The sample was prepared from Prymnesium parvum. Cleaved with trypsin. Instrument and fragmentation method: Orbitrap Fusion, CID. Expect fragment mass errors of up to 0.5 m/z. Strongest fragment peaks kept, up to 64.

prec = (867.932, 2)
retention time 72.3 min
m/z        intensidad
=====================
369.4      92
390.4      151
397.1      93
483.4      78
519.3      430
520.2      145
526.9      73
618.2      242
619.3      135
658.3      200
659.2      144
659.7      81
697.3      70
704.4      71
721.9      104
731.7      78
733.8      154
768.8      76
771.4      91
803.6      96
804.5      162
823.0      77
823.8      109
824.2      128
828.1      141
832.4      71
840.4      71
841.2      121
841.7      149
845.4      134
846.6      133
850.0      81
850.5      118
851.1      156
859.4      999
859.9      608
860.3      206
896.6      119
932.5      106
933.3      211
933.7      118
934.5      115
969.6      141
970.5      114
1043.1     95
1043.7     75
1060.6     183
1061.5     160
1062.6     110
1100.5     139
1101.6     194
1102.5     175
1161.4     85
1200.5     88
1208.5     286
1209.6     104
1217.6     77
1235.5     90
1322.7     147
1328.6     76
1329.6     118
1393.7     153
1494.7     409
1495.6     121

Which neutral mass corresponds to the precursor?
The expression (m/z − 1.00728) × 2 evaluates to 1733.849 Da.

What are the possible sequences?
QITANFQSNIVEENK, 99%

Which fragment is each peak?
390.4: y3
519.3: y4
618.2: y5
845.4: y7
932.5: y8
1060.6: y9
697.3: y12++
803.6: b7
1043.7: y9-NH3
397.1: b4-NH3
658.3: b6-NH3
1100.5: b10-NH3
1328.6: b12-NH3
859.4: precursor-H2O++
859.9: precursor-NH3++
520.2: y4 M+1

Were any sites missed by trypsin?
None present.

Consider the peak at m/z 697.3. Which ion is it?
The ion at m/z 697.3 is y12++, corresponding to the last 12 residues (ANFQSNIVEENK), charge 2+.